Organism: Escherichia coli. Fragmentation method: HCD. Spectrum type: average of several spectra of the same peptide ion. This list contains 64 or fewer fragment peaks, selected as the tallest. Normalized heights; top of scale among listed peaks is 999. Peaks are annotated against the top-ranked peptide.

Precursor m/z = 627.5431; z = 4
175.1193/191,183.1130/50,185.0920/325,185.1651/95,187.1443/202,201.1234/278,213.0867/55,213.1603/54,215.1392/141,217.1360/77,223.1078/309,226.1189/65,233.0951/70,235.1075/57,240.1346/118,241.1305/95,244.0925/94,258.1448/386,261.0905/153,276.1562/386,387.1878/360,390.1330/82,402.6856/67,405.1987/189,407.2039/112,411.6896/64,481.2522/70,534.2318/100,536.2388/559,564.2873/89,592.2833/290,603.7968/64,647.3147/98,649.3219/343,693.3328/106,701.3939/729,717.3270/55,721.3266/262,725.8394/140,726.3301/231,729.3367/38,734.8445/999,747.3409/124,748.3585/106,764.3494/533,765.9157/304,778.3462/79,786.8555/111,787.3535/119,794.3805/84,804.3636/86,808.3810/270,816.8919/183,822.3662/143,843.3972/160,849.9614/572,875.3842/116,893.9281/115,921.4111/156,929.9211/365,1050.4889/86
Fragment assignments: y2 = 276.16; y3 = 405.20; y4 = 536.24; y5 = 649.32; y6 = 764.35; y11²⁺ = 729.34; y12²⁺ = 786.86; y13²⁺ = 843.40; y14²⁺ = 893.93; b3 = 407.20; b5 = 592.28; b6 = 721.33; b7 = 822.37; b7²⁺ = 411.69; b9 = 1050.49; b10²⁺ = 603.80; b12²⁺ = 734.84; b13²⁺ = 808.38; b15²⁺ = 929.92; y2-H2O = 258.14; y3-H2O = 387.19; y7-NH3 = 875.38; y12-NH3²⁺ = 778.35; b2-H2O = 233.10; b7-H2O = 804.36; b7-H2O²⁺ = 402.69; b12-H2O²⁺ = 725.84; b12-NH3²⁺ = 726.33; b15-NH3²⁺ = 921.41; a2 = 223.11; a5 = 564.29; a6 = 693.33; a7 = 794.38; internal-TL-CO = 187.14; internal-TL = 215.14; internal-QD = 244.09; internal-ME = 261.09; internal-MEE = 390.13; internal-DRFD = 534.23; y12²⁺ iso1 = 787.35
What it could be:
* SYRGQETLDRFDFQDLMEEK (high)
Modifications: none; Intensity explained: 69%; Backbone bonds with an ion: 14 of 19; Source protein: Probable ATP-dependent transporter SufC (sufC, P77499); Position in protein: 108-127; Stretches of unproven order: S1-R3, G4-Q5, F11-D12, E19-K20